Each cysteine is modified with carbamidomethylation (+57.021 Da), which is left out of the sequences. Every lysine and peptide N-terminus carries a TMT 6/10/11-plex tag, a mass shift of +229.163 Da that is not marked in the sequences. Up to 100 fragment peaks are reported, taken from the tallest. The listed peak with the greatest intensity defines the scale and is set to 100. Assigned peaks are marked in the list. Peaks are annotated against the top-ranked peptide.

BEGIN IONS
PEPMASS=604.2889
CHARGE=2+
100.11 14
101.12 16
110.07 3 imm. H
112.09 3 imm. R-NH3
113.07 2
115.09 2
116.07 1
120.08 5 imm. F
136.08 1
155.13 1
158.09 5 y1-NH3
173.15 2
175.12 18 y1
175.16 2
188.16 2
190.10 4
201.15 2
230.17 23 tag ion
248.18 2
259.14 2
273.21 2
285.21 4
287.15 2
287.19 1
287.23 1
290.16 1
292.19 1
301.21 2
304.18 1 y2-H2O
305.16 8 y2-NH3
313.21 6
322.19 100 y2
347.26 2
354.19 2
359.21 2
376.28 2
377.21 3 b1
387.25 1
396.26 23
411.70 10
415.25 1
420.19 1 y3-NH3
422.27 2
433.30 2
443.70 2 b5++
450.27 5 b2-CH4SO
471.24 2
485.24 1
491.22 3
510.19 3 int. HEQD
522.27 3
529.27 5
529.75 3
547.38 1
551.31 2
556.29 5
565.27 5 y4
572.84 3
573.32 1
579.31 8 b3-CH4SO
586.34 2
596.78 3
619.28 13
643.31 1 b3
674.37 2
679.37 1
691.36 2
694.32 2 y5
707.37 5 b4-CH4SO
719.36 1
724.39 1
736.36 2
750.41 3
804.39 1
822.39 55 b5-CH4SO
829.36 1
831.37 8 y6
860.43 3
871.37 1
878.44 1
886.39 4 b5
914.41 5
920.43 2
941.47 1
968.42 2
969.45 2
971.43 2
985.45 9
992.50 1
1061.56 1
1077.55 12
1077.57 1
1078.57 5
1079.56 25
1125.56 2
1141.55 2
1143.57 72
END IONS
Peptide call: M(+15.99)HEQDFR (firm, 99%)
Molecular formula: C48[13C]4H79N14[15N]O16S
Share of listed intensity explained: 45%
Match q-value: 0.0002
Observed mass: 1206.563 Da
Residues the ladder does not order: Q4-D5

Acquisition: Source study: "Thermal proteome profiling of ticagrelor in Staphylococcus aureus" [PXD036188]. Taxonomy: Staphylococcus aureus. The sample: tmt mix: ticagrelor doses and temperatures (2D thermal proteome profiling). Proteins were cut into peptides with trypsin. MS used: Q Exactive.